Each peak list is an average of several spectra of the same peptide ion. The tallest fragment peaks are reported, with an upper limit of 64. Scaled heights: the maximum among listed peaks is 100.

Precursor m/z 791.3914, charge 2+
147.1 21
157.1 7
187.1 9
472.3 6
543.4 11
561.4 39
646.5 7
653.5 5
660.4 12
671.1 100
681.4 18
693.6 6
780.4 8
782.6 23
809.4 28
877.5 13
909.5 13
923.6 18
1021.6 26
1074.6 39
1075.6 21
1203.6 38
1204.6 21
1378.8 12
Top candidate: AGIHEGDELVEIDGK
Confidence: confident
PTMs: none
Formula: C67H108N18O26
Share of listed intensity explained: 80%
Backbone bonds with an ion: 8 of 14
Order not fixed by the main ion series: A1-I3, G6-E8, E11-D13
Peak labels: 147.1 = y1+; 561.4 = y5+; 660.4 = y6+; 1074.6 = y10+; 1203.6 = y11+; 671.1 = y12++; 809.4 = b8+; 1021.6 = b10+; 1378.8 = b13+; 187.1 = y2-NH3+; 543.4 = y5-H2O+; 782.6 = parent-H2O++; 1075.6 = y10+ 13C; 1204.6 = y11+ 13C

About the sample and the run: Species sampled: Zea mays. Fragmentation was carried out by HCD. Low-resolution MS/MS; allow 0.5 m/z on fragment masses.